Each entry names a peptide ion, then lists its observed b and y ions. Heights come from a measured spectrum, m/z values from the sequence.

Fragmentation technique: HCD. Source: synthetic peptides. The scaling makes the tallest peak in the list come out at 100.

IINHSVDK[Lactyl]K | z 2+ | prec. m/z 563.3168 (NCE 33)
147.113   17 "y1" / 227.175   28 "b2" / 341.218   7 "b3" / 347.229   100 "y2" /
393.211   27 "y6^2" / 450.233   44 "y7^2" / 462.256   16 "y3" / 478.277   8 "b4" /
506.775   33 "y8^2" / 561.324   11 "y4" / 565.309   10 "b5" / 648.356   58 "y5" /
664.378   4 "b6" / 779.405   35 "b7" / 785.415   36 "y6" / 899.458   50 "y7" /
979.521   7 "b8" / 1012.542   9 "y8"

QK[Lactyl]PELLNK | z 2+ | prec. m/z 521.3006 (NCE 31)
147.113   15 "y1" / 244.166   1 "y4^2" / 261.156   24 "y2" / 329.182   29 "b2" /
357.213   26 "y6^2" / 374.240   12 "y3" / 448.248   2 "b7^2" / 487.324   15 "y4" /
555.277   2 "b4" / 616.366   4 "y5" / 668.361   4 "b5" / 713.419   100 "y6" /
781.445   1 "b6" / 895.488   1 "b7" / 913.535   2 "y7"

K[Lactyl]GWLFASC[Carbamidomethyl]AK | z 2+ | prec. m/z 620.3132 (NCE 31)
147.113   100 "y1" / 218.150   2 "y2" / 258.145   18 "b2" / 378.181   1 "y3" /
388.211   6 "b6^2" / 444.224   29 "b3" / 491.744   8 "y8^2" / 557.308   14 "b4" /
796.402   3 "y7" / 1039.503   3 "y9" / 1093.514   2 "b9"

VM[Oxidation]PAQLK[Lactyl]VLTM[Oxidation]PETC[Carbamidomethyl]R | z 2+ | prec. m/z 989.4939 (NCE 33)
175.119   100 "y1" / 247.111   61 "b2" / 415.201   21 "b4" / 543.260   22 "b5" /
656.344   11 "b6" / 856.460   16 "b7"

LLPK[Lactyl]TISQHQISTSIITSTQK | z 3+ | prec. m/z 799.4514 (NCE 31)
147.113   83 "y1" / 227.175   93 "b2" / 232.129   19 "y4^2" / 275.171   25 "y2" /
339.195   24 "y6^2" / 376.219   28 "y3" / 463.251   34 "y4" / 524.344   9 "b4" /
533.293   7 "y10^2" / 564.299   38 "y5" / 666.388   3 "b11^2" / 677.383   68 "y6" /
722.394   46 "y13^2" / 786.423   14 "y14^2" / 790.467   55 "y7" / 829.939   36 "y15^2" /
877.499   14 "y8" / 937.005   39 "y17^2" / 978.547   32 "y9" / 1037.063   54 "y18^2" /
1065.579   100 "y10" / 1085.589   92 "y19^2" / 1178.663   56 "y11" / 1306.721   68 "y12" /
1443.780   16 "y13" / 1658.871   10 "y15"

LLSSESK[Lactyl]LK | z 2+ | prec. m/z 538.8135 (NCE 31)
147.113   35 "y1" / 227.175   32 "b2" / 260.197   19 "y2" / 314.207   5 "b3" /
382.213   2 "y6^2" / 401.239   8 "b4" / 425.729   4 "y7^2" / 460.313   7 "y3" /
482.271   4 "y8^2" / 547.345   13 "y4" / 676.388   3 "y5" / 763.420   21 "y6" /
850.452   100 "y7" / 963.536   13 "y8"

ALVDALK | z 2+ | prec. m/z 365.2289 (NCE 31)
147.113   15 "y1" / 185.128   34 "b2" / 260.197   11 "y2" / 273.168   3 "y5^2" /
284.197   2 "b3" / 329.710   4 "y6^2" / 331.234   18 "y3" / 399.224   7 "b4" /
446.261   30 "y4" / 470.261   1 "b5" / 545.329   100 "y5" / 583.345   1 "b6" /
658.413   12 "y6"

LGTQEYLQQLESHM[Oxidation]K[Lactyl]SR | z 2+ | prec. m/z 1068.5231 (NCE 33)
175.119   73 "y1" / 262.151   33 "y2" / 400.219   36 "b4" / 462.267   53 "y3" /
529.262   52 "b5" / 609.302   37 "y4" / 692.325   58 "b6" / 746.361   48 "y5" /
805.409   40 "b7" / 833.393   73 "y6" / 962.436   62 "y7" / 1061.526   27 "b9" /
1075.520   68 "y8" / 1203.579   50 "y9" / 1331.637   100 "y10" / 1444.721   63 "y11"

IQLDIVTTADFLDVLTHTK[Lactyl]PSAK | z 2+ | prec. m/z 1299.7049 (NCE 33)
147.113   3 "y1" / 242.150   3 "b2" / 305.182   15 "y3" / 355.234   2 "b3" /
602.351   100 "y5" / 941.505   3 "y8" / 1054.589   6 "y9" / 1153.658   11 "y10"

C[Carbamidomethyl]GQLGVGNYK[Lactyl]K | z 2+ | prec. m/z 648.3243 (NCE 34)
147.113   35 "y1" / 341.182   19 "y5^2" / 347.229   48 "y2" / 510.292   20 "y3" /
681.357   48 "y5" / 780.425   27 "y6" / 837.446   100 "y7" / 950.531   44 "y8" /
1135.611   14 "y10"

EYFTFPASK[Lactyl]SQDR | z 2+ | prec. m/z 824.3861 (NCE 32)
175.119   15 "y1" / 290.146   1 "y2" / 293.113   23 "b2" / 418.204   1 "y3" /
440.182   5 "b3" / 480.741   10 "y8^2" / 541.229   5 "b4" / 554.275   6 "y9^2" /
688.298   2 "b5" / 705.353   3 "y5" / 737.330   1 "b12^2" / 759.865   1 "y12^2" /
785.350   1 "b6" / 792.385   8 "y6" / 863.422   9 "y7" / 960.474   100 "y8" /
1107.543   19 "y9" / 1208.591   10 "y10" / 1355.659   6 "y11"

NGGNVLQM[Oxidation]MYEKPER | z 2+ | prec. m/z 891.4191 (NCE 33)
172.072   13 "b2" / 175.119   100 "y1" / 229.093   11 "b3" / 343.136   29 "b4" /
401.214   26 "y3" / 442.204   22 "b5" / 529.309   16 "y4" / 821.415   7 "y6" /
1099.491   14 "y8" / 1227.550   21 "y9" / 1340.634   17 "y10" / 1607.719   6 "b14"